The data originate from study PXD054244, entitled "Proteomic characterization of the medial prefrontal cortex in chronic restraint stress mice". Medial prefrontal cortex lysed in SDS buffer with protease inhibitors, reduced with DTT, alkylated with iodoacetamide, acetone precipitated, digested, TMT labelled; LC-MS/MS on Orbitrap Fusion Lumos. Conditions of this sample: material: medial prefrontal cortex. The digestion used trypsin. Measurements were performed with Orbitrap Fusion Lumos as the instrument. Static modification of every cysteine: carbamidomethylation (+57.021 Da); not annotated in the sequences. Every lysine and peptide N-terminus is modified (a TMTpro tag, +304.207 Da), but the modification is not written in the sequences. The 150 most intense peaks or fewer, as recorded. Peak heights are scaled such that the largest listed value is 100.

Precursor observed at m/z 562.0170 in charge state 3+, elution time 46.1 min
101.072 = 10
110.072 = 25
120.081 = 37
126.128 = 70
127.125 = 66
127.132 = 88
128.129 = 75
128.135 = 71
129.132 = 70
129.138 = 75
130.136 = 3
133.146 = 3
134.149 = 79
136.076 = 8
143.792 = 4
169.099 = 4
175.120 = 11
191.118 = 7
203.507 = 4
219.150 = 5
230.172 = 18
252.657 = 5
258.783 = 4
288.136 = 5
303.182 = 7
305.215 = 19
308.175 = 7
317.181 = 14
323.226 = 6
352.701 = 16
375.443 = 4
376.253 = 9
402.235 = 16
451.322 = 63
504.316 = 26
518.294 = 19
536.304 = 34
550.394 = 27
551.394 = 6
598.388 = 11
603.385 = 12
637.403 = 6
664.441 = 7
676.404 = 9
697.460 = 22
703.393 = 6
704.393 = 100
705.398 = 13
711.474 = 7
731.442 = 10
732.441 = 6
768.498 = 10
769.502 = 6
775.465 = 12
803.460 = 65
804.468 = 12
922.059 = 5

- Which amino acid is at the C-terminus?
  The residue is lysine (K).

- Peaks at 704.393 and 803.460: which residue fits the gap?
  The step is 99.067; valine (V) has residue mass 99.068 and matches it.

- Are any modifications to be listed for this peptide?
  None.

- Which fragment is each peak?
  m/z 120.081: imm F
m/z 126.128: reporter ion
m/z 127.125: reporter ion
m/z 127.132: reporter ion
m/z 128.129: reporter ion
m/z 128.135: reporter ion
m/z 129.132: reporter ion
m/z 129.138: reporter ion
m/z 130.136: reporter ion
m/z 133.146: reporter ion
m/z 134.149: reporter ion
m/z 169.099: int(PA)
m/z 305.215: tag ion
m/z 451.322: y1
m/z 518.294: b3-H2O
m/z 536.304: b3
m/z 550.394: y2
m/z 551.394: y2 isotope
m/z 697.460: y3
m/z 704.393: b5
m/z 705.398: b5 isotope
m/z 768.498: y4
m/z 769.502: y4 isotope
m/z 775.465: a6
m/z 803.460: b6
m/z 804.468: b6 isotope

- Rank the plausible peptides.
  SGSPAVLAFVK
Chance of being right: 99%
Also possible: none close